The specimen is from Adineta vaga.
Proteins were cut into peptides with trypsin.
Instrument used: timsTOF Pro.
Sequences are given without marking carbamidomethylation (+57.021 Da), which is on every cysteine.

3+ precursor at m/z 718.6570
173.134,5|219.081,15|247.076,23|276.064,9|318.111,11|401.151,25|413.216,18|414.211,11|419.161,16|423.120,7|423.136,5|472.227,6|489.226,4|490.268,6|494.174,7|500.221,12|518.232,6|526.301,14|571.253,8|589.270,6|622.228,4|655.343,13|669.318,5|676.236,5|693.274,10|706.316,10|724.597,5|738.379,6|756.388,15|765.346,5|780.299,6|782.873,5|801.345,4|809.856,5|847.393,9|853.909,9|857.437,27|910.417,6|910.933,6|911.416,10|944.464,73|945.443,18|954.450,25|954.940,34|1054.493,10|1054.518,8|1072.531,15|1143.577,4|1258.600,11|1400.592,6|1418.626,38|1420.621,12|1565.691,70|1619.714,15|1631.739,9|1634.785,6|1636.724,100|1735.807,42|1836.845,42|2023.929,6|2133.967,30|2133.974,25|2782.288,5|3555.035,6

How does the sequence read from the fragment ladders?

The precursor at m/z 718.6570 with charge 3+ has a neutral mass of 2152.949 Da.

The y ions, taken from the C-terminus, build up from water plus a proton (19.018):
y(n) 413.216: +394.198 = a stretch of undetermined residues
y(n) 526.301: +113.085 = L/I
y(n) 655.343: +129.042 = E
y(n) 756.388: +101.045 = T
y(n) 857.437: +101.049 = T
y(n) 944.464: +87.027 = S
y(n) 1072.531: +128.067 = Q
y(n) 1143.577: +71.046 = A
y(n) 1258.600: +115.023 = D
y(n) 1418.626: +160.026 = C(+57.02)
y(n) 1565.691: +147.065 = F
y(n) 1636.724: +71.033 = A
y(n) 1735.807: +99.083 = V
y(n) 1836.845: +101.038 = T
Spacing between the final y ion and MH+: 317.11 = possibly M + W

Here is the b series, read from the N-terminus and starting from a proton (1.007):
b2 247.076: +246.069 = possibly D + M
b3 318.111: +71.035 = A
b4 419.161: +101.050 = T
b5 518.232: +99.071 = V
b6 589.270: +71.038 = A

These singly charged ions give only part of the sequence: [246.069]ATVAFCDAQSTTEL[394.198]. Read L as L or I.

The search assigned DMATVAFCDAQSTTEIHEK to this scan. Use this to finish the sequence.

246.069 = DM (calculated 246.067)
394.198 = HEK (calculated 394.196)
Total: 2152.941 Da calculated, 2152.949 Da from the precursor.

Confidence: confident, 99%
Identified fragments: {"219.081": "a2", "247.076": "b2", "276.064": "internal CD", "318.111": "b3", "401.151": "b4-18", "413.216": "y3", "419.161": "b4", "423.136": "internal FCD", "494.174": "internal AFCD", "500.221": "b5-18", "518.232": "b5", "526.301": "y4", "571.253": "b6-18", "589.270": "b6", "655.343": "y5", "738.379": "y6-18", "756.388": "y6", "809.856": "y14-18^2", "857.437": "y7", "910.417": "y16-17^2", "944.464": "y8", "945.443": "y17-18^2", "954.450": "y17^2", "1054.518": "y9-18", "1072.531": "y9", "1143.577": "y10", "1258.600": "y11", "1400.592": "y12-18", "1418.626": "y12", "1565.691": "y13", "1619.714": "y14-17", "1636.724": "y14", "1735.807": "y15", "1836.845": "y16"}